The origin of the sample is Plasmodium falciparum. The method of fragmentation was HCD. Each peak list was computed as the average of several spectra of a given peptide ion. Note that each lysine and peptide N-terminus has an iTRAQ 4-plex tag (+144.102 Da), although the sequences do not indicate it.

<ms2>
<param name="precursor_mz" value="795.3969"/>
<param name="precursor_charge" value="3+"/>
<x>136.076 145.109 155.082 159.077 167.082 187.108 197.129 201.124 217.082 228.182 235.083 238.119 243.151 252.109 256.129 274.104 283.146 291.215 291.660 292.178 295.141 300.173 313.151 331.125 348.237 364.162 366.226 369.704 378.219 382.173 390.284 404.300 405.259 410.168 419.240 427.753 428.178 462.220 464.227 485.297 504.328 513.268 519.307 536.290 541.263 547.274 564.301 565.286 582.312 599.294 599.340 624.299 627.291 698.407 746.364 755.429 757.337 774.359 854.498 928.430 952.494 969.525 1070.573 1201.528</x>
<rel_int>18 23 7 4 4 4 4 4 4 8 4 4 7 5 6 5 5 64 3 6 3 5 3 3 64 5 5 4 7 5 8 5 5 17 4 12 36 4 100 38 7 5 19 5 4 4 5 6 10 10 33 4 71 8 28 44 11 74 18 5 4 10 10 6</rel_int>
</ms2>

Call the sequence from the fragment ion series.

Neutral precursor mass: 2383.169 Da, from m/z 795.3969 at charge 3+.

Reading the y ions from the C-terminus, with water plus a proton (19.018) as the start:
y1 291.215: +272.197 = K(+144.10)
y2 348.237: +57.022 = G
y3 485.297: +137.060 = H
y4 599.340: +114.043 = N
y5 698.407: +99.067 = V
y6 755.429: +57.022 = G
y7 854.498: +99.069 = V
y8 969.525: +115.027 = D
y9 1070.573: +101.048 = T
The gap from the last y ion to the whole peptide (MH+) is 1313.60, which corresponds to residues not identified by this step

b ladder (N-terminus first), start = proton (1.007):
b1 292.178: +291.171 = F with the terminal +144.10
b3 464.227: +172.049 = a mass that would fit D + G
b4 627.291: +163.064 = Y
b5 774.359: +147.068 = F
b7 928.430: +154.071 = a mass that would fit G + P
b 1201.528: +273.098 = a mass that would fit S + W

Given the precursor mass, the b ion at 1201.528 and the y ion at 1070.573 break bonds that are 113.08 apart: L/I

So far the sequence reads F(172.049 Da)YF(154.071 Da)(273.098 Da)LTDVGVNHGK, with masses in place of the unread parts. I and L are not distinguished.

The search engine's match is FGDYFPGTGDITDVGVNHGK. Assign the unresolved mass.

172.049 Da is GD, whose residues add up to 172.048.
154.071 Da is PG, whose residues add up to 154.074.
273.098 Da is TGD, whose residues add up to 273.096.
Total: 2383.169 Da calculated, 2383.169 Da from the precursor.

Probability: 0.99
Peak identities: 136.08 is immonium Y | 145.11 is cleaved tag | 155.08 is int. PG | 159.08 is int. GT | 217.08 is int. TD | 238.12 is int. PGT-H2O | 243.15 is y(3)++ | 252.11 is int. NH | 256.13 is int. PGT | 274.10 is int. TGD | 291.22 is y(1) | 291.66 is y(4)-NH3++ | 292.18 is b(1) | 300.17 is y(4)++ | 313.15 is int. PGTG | 331.13 is int. GTGD | 348.24 is y(2) | 369.70 is y(6)-NH3++ | 378.22 is y(6)++ | 419.24 is y(7)-NH3++ | 427.75 is y(7)++ | 428.18 is int. PGTGD | 464.23 is b(3) | 485.30 is y(3) | 541.26 is int. PGTGDI | 582.31 is y(4)-NH3 | 599.29 is a(4) | 599.34 is y(4) | 627.29 is b(4) | 698.41 is y(5) | 746.36 is a(5) | 755.43 is y(6) | 774.36 is b(5) | 854.50 is y(7) | 928.43 is b(7) | 952.49 is y(8)-NH3 | 969.53 is y(8) | 1070.57 is y(9) | 1201.53 is b(10)